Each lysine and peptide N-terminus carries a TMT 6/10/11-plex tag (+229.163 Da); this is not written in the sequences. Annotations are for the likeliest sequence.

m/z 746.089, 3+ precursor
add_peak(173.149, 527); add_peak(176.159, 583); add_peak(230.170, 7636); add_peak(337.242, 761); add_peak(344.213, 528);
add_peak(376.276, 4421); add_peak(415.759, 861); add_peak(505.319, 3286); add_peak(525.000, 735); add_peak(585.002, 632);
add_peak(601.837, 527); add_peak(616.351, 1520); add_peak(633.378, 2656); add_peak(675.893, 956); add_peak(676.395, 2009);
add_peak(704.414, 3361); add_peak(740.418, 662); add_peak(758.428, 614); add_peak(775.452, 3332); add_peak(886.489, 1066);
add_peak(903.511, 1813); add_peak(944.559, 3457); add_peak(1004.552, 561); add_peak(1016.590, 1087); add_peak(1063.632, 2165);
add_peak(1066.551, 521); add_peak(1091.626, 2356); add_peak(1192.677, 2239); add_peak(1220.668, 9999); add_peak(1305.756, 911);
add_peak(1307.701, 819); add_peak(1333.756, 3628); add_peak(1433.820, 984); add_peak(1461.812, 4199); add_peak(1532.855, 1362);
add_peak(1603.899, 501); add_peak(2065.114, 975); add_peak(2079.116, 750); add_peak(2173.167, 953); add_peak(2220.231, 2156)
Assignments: 230.170 -> tag ion; 344.213 -> b1; 376.276 -> y1; 415.759 -> b3 2+; 505.319 -> y2; 601.837 -> b6-H2O 2+; 616.351 -> y3-NH3; 633.378 -> y3; 704.414 -> y4; 740.418 -> parent-NH3 3+; 758.428 -> y5-NH3; 775.452 -> y5; 886.489 -> y6-NH3; 903.511 -> y6; 944.559 -> b4; 1016.590 -> y7; 1063.632 -> a5; 1091.626 -> b5; 1192.677 -> a6; 1220.668 -> b6; 1305.756 -> a7; 1333.756 -> b7; 1433.820 -> a8; 1461.812 -> b8; 1532.855 -> b9; 1603.899 -> b10
Proposed sequence: NKENFELQAAQEK (confident)
Mods: only the fixed ones
Formula: C90[13C]12H165N22[15N]3O30
Intensity explained: 83%
Backbone bonds with an ion: 11 of 12
From protein: Ankyrin repeat domain-containing protein 17 (ANKRD17, A0A8C0QGV1)
Species: Canis lupus
Precursor neutral mass: 2235.245 Da

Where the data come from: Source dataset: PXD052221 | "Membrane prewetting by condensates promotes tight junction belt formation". Sample source (organism): Canis lupus familiaris. Recorded for this sample: strain: MDCK-II. Digestion: trypsin. What were the spectra measured on? Orbitrap Fusion Lumos.